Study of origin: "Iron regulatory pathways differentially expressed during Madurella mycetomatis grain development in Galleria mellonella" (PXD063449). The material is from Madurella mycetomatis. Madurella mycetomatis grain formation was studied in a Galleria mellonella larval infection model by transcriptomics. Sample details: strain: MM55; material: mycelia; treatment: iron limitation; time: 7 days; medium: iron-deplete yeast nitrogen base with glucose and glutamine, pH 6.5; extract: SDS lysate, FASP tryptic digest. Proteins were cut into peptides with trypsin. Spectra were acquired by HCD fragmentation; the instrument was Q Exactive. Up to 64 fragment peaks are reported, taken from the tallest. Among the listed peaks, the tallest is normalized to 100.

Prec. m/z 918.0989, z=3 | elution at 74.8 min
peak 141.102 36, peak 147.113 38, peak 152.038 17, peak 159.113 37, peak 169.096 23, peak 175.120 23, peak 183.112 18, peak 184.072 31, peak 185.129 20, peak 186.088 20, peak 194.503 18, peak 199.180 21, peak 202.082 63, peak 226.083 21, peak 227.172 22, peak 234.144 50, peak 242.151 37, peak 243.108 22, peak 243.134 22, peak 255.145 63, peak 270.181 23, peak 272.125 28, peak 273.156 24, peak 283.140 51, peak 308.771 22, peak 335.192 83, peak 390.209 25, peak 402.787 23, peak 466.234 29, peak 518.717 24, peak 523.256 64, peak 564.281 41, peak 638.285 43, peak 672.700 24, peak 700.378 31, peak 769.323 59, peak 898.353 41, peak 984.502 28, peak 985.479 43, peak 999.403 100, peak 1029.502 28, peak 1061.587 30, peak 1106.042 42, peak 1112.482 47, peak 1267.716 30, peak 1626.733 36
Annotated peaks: 147.113 -> y1 +K, 234.144 -> y2 +S, 335.192 -> y3 +T, 466.234 -> y4 +M, 523.256 -> y5 +G, 638.285 -> y6 +D, 769.323 -> y7 +M, 898.353 -> y8 +E, 999.403 -> y9 +T, 1112.482 -> y10 +L, 202.082 -> b3 +GGS, 184.072 -> b3-H2O, 283.140 -> b4-H2O, 186.088 -> internal-AGG, 242.151 -> internal-QL, 243.108 -> internal-NQ, 272.125 -> internal-VGD
Best match: GGSVGDAGGASDRVVNQLLTEMDGMTSK (highly likely, 90%)
Monoisotopic mass: 2751.2804 Da; Error: -2.0 ppm; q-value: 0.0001; From protein: Cell division control protein 48 (MMYC01_207717, A0A175VYV0); Location: 608-635; Order not shown by the fragments: G1-S3, V4-L18